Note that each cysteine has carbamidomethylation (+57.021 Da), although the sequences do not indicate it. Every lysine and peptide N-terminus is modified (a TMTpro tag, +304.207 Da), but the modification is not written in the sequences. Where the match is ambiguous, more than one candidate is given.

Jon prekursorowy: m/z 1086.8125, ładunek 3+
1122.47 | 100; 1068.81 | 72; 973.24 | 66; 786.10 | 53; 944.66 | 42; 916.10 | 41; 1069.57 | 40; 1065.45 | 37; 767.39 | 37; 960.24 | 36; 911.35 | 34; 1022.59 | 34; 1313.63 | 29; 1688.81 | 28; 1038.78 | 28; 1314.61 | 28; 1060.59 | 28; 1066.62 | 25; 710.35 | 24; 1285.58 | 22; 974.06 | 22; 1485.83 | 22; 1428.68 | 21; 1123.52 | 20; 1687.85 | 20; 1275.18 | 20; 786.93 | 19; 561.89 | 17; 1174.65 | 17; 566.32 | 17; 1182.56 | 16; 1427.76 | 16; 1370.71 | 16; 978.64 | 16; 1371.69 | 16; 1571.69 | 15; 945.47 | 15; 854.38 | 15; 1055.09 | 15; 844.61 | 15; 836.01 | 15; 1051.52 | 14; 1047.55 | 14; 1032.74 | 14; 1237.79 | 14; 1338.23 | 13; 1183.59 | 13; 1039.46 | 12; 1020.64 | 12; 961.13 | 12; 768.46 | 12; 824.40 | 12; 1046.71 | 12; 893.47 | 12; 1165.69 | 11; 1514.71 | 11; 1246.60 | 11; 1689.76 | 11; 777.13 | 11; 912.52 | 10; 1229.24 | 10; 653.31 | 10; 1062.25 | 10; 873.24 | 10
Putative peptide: SGN[Deamidated]FGGSR[Deamidated]NMGGPYGGGNYGPGGSGGSGGYGGR, 95%
Mods: deamidation on N3 and citrullination on R8
Monoisotopic mass: 3257.4142 Da
Mass error: +0.5 ppm
Backbone bonds with an ion: 15 of 32
Source protein: Heterogeneous nuclear ribonucleoproteins A2/B1 (HNRNPA2B1, P22626)
Residues: 318-350
Protein's organism: Homo sapiens
Observed mass: 3257.416 Da
Order not shown by the fragments: S1-N9, P13-Y14, G15-N18, P21-G22, G28-Y30, G31-R33
Annotation:
  1122.47 y14
  1068.81 b19++
  973.24 y23++
  786.10 y19++
  944.66 y22++
  916.10 y21++
  1065.45 y13
  767.39 y9
  911.35 y11
  1688.81 b14
  1038.78 y24++
  1066.62 y13 isotope
  710.35 y8
  1285.58 y15
  1485.83 b30++
  1428.68 b12
  1123.52 y14 isotope
  561.89 y14++
  1174.65 b22++
  566.32 y6
  978.64 b18-H2O++
  854.38 y10
  1051.52 b8-H2O
  1338.23 b27-H2O++
  1689.76 b14 isotope
  653.31 y7

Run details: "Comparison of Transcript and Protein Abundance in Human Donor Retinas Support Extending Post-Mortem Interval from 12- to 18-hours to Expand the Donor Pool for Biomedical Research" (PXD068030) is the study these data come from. Sampled organism(s): Homo sapiens. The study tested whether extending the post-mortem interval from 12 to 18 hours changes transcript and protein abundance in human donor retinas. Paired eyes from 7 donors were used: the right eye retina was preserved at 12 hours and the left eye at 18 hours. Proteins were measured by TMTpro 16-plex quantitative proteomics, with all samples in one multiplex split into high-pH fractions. Sample details: material: retina (macular punch inferior to fovea); mixed in multiplex: post-mortem interval 12 h and 18 h, 7 donors; fraction: high pH fraction 21% acetonitrile. Peptides were produced with trypsin as the protease. The instrument was Orbitrap Eclipse, and the fragmentation method was CID. Fragment tolerance: 0.5 m/z.